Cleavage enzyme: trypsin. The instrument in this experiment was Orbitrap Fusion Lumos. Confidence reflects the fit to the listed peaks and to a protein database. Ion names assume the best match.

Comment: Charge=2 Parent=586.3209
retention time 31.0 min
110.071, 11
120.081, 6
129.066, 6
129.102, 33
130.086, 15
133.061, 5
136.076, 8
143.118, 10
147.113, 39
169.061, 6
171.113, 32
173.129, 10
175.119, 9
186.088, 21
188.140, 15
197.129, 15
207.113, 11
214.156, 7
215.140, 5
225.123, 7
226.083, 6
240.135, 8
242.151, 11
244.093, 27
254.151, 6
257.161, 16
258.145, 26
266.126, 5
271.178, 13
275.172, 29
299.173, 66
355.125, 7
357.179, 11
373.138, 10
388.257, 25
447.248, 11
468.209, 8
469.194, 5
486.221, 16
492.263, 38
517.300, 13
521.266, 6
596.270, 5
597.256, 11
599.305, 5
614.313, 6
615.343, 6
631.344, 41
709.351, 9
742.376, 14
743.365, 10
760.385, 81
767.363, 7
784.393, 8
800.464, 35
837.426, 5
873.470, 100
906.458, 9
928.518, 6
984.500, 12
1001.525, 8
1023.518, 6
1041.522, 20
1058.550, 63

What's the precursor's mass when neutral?
The neutral mass is 1170.627 Da, from (m/z − 1.00728) × 2.

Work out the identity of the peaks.
147.113 [y1+], 275.172 [y2+], 388.257 [y3+], 517.300 [y4+], 631.344 [y5+], 760.385 [y6+], 873.470 [y7+], 1001.525 [y8+], 1058.550 [y9+], 171.113 [b2+], 299.173 [b3+], 784.393 [b7+], 129.102 [y1-H2O+], 130.086 [y1-NH3+], 257.161 [y2-H2O+], 258.145 [y2-NH3+], 614.313 [y5-NH3+], 742.376 [y6-H2O+], 743.365 [y6-NH3+], 984.500 [y8-NH3+], 492.263 [y8-H2O++], 1041.522 [y9-NH3+], 521.266 [y9-NH3++], 767.363 [b7-NH3+], 143.118 [a2+], 271.178 [a3+], 186.088 [int. GQ], 214.156 [int. QL-CO], 226.083 [int. EN-H2O], 242.151 [int. QL], 244.093 [int. EN], 355.125 [int. ENE-H2O], 357.179 [int. LEN], 373.138 [int. ENE], 486.221 [int. LENE]

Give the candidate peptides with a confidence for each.
* LGQLENEIQK - confident, 99%

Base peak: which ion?
The ion observed at m/z 873.470 is y7+. It represents the last 7 residues (LENEIQK), charge 1+.

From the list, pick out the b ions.
b2, b3 and b7.

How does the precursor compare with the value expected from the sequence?
Calculation gives m/z 586.3195, hence an error of +2.4 ppm.

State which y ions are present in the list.
y1, y2, y3, y4, y5, y6, y7, y8 and y9.